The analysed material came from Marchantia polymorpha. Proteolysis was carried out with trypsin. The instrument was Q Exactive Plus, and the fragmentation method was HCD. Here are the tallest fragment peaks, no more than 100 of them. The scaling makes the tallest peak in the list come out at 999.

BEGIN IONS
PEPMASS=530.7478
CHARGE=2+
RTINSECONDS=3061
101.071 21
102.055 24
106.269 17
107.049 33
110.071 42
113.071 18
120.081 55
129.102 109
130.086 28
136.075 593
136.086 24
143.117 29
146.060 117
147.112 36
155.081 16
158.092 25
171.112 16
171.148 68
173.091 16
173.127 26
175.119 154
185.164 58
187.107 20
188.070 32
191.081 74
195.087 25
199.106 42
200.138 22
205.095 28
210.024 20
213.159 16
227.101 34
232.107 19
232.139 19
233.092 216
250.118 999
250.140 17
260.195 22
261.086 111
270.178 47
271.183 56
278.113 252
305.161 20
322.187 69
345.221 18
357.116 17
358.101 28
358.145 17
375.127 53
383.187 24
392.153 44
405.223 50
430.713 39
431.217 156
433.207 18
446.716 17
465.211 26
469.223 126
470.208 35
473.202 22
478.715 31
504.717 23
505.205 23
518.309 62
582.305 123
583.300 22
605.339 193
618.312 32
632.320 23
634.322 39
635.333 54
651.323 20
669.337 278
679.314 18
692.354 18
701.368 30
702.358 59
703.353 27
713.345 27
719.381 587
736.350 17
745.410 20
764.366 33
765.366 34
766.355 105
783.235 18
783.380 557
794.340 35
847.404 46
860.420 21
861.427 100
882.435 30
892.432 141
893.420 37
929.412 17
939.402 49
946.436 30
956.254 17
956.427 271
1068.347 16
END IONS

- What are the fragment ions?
  a2 = 250.118 | Imm-Y = 136.075 | y6-CH4SO = 719.381 | y6 = 783.380 | y5 = 669.337 | b2 = 278.113 | y5-CH4SO = 605.339 | y1 = 175.119 | y3 = 469.223 | y4 = 582.305 | b2-NH3 = 261.086 | y6-NH3 = 766.355 | y2 = 322.187 | y4-CH4SO = 518.309 | Imm-F = 120.081 | b3-NH3 = 375.127 | y3-CH4SO = 405.223 | b3 = 392.153 | y6-H2O = 765.366 | y7 = 946.436 | y7-NH3++ = 465.211 | y1-NH3 = 158.092 | y6-H2O++ = 383.187 | y2-NH3 = 305.161 | y5-H2O = 651.323 | y7-NH3 = 929.412

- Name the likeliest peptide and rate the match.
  {"NYNSLM(ox)FR": "99%"}

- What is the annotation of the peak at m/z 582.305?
  m/z 582.305 is identified as y4, representing the last 4 residues (LMFR), charge 1+.

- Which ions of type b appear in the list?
  b2 and b3.